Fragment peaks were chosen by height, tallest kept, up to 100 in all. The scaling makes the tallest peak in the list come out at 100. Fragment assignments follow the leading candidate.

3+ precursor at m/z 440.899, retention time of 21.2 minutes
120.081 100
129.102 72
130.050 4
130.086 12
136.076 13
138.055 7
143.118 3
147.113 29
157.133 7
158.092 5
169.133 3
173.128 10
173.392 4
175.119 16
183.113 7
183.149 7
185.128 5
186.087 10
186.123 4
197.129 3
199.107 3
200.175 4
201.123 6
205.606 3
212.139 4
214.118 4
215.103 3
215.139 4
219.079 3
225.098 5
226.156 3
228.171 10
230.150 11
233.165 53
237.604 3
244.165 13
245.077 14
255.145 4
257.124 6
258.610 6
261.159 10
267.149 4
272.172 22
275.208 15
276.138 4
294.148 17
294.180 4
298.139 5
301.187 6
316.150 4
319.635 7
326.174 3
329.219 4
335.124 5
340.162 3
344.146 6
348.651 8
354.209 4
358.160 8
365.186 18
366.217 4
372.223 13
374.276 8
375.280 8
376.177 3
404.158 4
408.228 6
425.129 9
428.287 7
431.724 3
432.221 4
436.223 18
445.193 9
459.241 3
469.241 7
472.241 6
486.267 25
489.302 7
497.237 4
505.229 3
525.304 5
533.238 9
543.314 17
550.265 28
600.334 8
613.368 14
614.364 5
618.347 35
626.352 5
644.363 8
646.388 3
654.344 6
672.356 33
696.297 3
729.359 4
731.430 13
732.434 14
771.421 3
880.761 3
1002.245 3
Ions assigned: y1 +K = 147.113; y2 +M[Oxidation] = 294.148; y3 +A = 365.186; y4 +A = 436.223; y5 +N = 550.265; b2 +KV = 228.171; b3 +T = 329.219; b4 +V = 428.287; b5 +D = 543.314; b6 +E = 672.356; b7 +V = 771.421; y1-H2O = 129.102; y1-NH3 = 130.086; y2-CH4SO = 230.150; y2-H2O = 276.138; y3-CH4SO = 301.187; y4-CH4SO = 372.223; y5-CH4SO = 486.267; y5-NH3 = 533.238; b5-H2O = 525.304; b6-H2O = 654.344; a2 = 200.175; a6 = 644.363; int NAA = 257.124; int TVD-H2O = 298.139; int TVD = 316.150; int VDE = 344.146; int NAAM[Oxidation] = 404.158; int TVDE = 445.193
Proposed peptide: KVTVDEVNAAM[Oxidation]K (0.99)
Calculated monoisotopic mass: 1319.6755 Da | Order taken from the database: K1-V2

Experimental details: The enzyme used for digestion was trypsin. Fragmentation: HCD; instrument: Orbitrap Fusion.